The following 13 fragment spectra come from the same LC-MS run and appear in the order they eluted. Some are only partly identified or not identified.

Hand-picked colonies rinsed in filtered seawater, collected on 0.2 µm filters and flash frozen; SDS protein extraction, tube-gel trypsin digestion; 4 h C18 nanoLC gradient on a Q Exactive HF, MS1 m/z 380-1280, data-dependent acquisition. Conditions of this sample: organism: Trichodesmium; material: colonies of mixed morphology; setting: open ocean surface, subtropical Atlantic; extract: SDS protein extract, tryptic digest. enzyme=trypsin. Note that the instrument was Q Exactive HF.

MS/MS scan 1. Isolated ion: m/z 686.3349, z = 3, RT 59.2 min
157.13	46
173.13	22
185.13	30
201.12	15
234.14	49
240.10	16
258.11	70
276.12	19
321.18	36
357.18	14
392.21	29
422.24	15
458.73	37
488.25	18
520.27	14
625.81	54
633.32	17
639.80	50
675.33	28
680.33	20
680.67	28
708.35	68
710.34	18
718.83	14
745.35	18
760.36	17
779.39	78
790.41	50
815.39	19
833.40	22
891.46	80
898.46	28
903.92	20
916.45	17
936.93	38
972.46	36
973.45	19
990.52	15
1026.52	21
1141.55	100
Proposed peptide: unidentified
Observed mass: 2055.983 Da

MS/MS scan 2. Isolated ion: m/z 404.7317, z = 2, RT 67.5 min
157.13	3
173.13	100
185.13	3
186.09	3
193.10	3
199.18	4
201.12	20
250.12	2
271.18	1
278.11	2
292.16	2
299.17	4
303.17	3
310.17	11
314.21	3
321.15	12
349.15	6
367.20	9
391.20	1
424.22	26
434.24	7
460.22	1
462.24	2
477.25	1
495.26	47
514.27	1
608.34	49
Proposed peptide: SLIAGGYK
Posterior probability: 85%
Formula: C37H61N9O11
Mass error: -0.3 ppm
Explained intensity: 88%
Observed mass: 807.449 Da
Ion assignments: a2 (173.13), y6 (608.34), y5 (495.26), y4 (424.22), b2 (201.12), y2 (310.17), y3 (367.20), internal AGGY (349.15), internal IAGG (299.17), internal IA (185.13), internal IA-CO (157.13), internal AGG (186.09), b3 (314.21), y2-H2O (292.16), internal GGY (278.11)

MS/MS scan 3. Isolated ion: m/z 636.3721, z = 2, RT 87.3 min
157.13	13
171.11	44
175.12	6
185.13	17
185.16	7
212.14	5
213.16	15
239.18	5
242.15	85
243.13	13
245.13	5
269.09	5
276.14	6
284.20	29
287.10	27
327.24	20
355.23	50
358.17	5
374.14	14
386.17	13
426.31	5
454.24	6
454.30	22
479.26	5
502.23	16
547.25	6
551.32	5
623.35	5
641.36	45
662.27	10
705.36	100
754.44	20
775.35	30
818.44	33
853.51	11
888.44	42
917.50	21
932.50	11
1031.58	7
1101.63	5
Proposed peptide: AVALVIPEM[+15.9949]KGK
Posterior probability: 99%
Formula: C57H102N14O16S
Mass error: -1.8 ppm
Explained intensity: 74%
Observed mass: 1270.730 Da
Ion assignments: y6 (705.36), b3 (242.15), b4 (355.23), y6-CH4SO (641.36), b2 (171.11), y7 (818.44), internal VAL (284.20), b5 (454.30), y8 (917.50), a4 (327.24), y7-CH4SO (754.44), internal AL (185.13), internal PEM[+15.9949]K (502.23), internal LV (213.16), internal PEM[+15.9949] (374.14), internal AL-CO (157.13), y8-CH4SO (853.51), internal LV-CO (185.16), internal M[+15.9949]K (276.14), y4 (479.26), y10^2 (551.32), y10 (1101.63)

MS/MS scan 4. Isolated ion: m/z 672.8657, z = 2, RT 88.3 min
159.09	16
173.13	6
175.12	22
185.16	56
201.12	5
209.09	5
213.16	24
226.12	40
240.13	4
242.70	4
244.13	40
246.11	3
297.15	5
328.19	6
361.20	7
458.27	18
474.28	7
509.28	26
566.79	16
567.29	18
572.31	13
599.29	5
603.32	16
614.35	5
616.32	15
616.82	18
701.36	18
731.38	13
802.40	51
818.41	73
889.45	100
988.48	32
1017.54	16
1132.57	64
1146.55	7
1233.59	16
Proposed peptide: IVDKASQELWR
Posterior probability: 99%
Formula: C60H97N17O18
Mass error: -2.2 ppm
Explained intensity: 71%
Observed mass: 1343.717 Da
Ion assignments: y7 (889.45), y6 (818.41), y9 (1132.57), a2 (185.16), internal DK (244.13), y8^2 (509.28), b2 (213.16), y1 (175.12), y9^2 M+1 (567.29), y10^2 M+1 (616.82), y8 (1017.54), y9^2 (566.79), y4 (603.32), imm(W) (159.09), y10^2 (616.32), y5 (731.38), y3 (474.28), y2 (361.20), b3 (328.19), b6 (614.35)

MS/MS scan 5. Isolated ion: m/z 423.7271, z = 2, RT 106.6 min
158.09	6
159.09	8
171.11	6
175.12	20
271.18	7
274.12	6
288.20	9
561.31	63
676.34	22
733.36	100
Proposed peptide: LGDSWLR
Posterior probability: 99%
Formula: C38H59N11O11
Mass error: +0.1 ppm
Explained intensity: 100%
Observed mass: 845.440 Da
Ion assignments: y6 (733.36), y4 (561.31), y5 (676.34), y1 (175.12), y2 (288.20), imm(W) (159.09), y2-NH3 (271.18), b2 (171.11), y1-NH3 (158.09), internal SW (274.12)

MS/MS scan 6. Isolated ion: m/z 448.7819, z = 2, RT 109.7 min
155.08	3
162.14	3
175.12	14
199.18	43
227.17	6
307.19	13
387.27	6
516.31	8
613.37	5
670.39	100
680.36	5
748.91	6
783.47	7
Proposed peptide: LLGPELVR
Posterior probability: 98%
Formula: C41H73N11O11
Mass error: +0.2 ppm
Explained intensity: 94%
Observed mass: 895.549 Da
Ion assignments: y6 (670.39), a2 (199.18), y1 (175.12), y5^2 (307.19), y4 (516.31), y7 (783.47), y3 (387.27), b2 (227.17), y5 (613.37), internal GP (155.08)

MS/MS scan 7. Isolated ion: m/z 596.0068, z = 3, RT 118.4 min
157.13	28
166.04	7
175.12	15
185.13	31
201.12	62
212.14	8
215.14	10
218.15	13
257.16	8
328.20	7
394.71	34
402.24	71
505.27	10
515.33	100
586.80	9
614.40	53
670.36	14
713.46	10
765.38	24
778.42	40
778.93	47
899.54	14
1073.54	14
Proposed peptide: KM[+15.9949]NRLEVGEVVIGAVR
Posterior probability: 90%
Formula: C76H136N24O23S
Mass error: +3.1 ppm
Explained intensity: 55%
Observed mass: 1784.999 Da
Ion assignments: y5 (515.33), y4 (402.24), y6 (614.40), b6^2 (394.71), y1 (175.12), y9 (899.54), b9 (1073.54), y7 (713.46), b10^2 (586.80), y2-NH3 (257.16), b2-CH4SO (212.14), y3-NH3 (328.20)

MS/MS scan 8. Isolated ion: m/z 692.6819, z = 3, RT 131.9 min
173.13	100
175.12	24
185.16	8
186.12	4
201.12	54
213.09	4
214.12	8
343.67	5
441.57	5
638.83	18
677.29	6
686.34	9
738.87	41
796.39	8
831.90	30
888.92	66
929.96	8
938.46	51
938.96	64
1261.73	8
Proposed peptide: SIVNADAEARYLSPGELDR
Posterior probability: 90%
Formula: C88H142N26O32
Mass error: -2.2 ppm
Explained intensity: 93%
Observed mass: 2075.024 Da
Ion assignments: a2 (173.13), y16^2 (888.92), y17^2 M+1 (938.96), b2 (201.12), y17^2 (938.46), y13^2 (738.87), y15^2 (831.90), y1 (175.12), y11^2 (638.83), y6 (686.34), internal VN (214.12), y14^2 (796.39), y6^2 (343.67), internal VN-CO (186.12)

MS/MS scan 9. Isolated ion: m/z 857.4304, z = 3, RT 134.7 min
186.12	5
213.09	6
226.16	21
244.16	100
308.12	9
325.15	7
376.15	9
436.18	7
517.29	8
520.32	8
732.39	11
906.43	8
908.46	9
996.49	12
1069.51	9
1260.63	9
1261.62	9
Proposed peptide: SGYQAGVKDYKLTYYTPDYIPK
Posterior probability: 90%
Formula: C121H176N26O36
Mass error: -1.8 ppm
Explained intensity: 89%
Observed mass: 2569.269 Da
Ion assignments: y2 (244.16), y2-H2O (226.16), y8 (996.49), y6 (732.39), y10 M+1 (1261.62), y10 (1260.63), b3 (308.12), b10 (1069.51), internal PDY (376.15), b9 (906.43), y4 (520.32), b4 (436.18), internal PD (213.09)

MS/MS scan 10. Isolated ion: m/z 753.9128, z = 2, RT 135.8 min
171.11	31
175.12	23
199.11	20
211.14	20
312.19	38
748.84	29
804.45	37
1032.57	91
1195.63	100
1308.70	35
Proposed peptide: TPLYDLSTELKAR
Posterior probability: 90%
Formula: C67H111N17O22
Mass error: +1.4 ppm
Explained intensity: 93%
Observed mass: 1505.811 Da
Ion assignments: y10 (1195.63), y9 (1032.57), b3 (312.19), y7 (804.45), y11 (1308.70), a2 (171.11), y1 (175.12), b2 (199.11), internal PL (211.14)

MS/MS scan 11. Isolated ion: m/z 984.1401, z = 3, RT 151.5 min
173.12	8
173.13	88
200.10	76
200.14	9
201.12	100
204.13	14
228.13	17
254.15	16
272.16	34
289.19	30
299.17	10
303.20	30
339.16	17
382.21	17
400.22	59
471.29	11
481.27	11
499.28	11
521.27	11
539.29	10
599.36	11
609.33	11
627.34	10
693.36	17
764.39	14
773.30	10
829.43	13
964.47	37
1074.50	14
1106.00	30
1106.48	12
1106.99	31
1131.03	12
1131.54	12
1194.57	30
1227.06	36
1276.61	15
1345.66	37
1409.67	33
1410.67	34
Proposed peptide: none found
Observed mass: 2949.398 Da

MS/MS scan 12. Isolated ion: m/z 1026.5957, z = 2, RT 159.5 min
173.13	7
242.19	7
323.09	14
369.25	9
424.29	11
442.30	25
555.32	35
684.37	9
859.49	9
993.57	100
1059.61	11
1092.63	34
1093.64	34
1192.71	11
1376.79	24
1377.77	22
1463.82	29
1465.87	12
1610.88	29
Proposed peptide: TVKLFSGQVVPVIEPVSPR
Posterior probability: 90%
Formula: C95H158N24O26
Mass error: -0.5 ppm
Explained intensity: 82%
Observed mass: 2051.177 Da
Ion assignments: y9 (993.57), y5 (555.32), y10 M+1 (1093.64), y10 (1092.63), y15 (1610.88), y14 (1463.82), b4 (442.30), y13 (1376.79), b4-H2O (424.29), b10 (1059.61), y6 (684.37), internal KL (242.19), a2 (173.13)

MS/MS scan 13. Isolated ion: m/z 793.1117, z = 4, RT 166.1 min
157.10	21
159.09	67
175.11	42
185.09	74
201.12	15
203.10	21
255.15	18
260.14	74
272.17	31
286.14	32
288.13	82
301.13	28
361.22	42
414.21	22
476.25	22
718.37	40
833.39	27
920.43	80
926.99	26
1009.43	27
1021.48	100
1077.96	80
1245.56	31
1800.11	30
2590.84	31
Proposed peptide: TTTWIWNLHADAHDFDSHTSDLEDVSR
Posterior probability: 90%
Formula: C138H197N39O48
Mass error: +0.1 ppm
Explained intensity: 74%
Observed mass: 3168.418 Da
Ion assignments: y9 (1021.48), internal TW (288.13), y8 (920.43), b2-H2O (185.09), internal TW-CO (260.14), imm(W) (159.09), a2 (175.11), y3 (361.22), y6 (718.37), b3-H2O (286.14), y11 (1245.56), internal WN (301.13), y7 (833.39), internal IWN (414.21), y4 (476.25), b2 (203.10)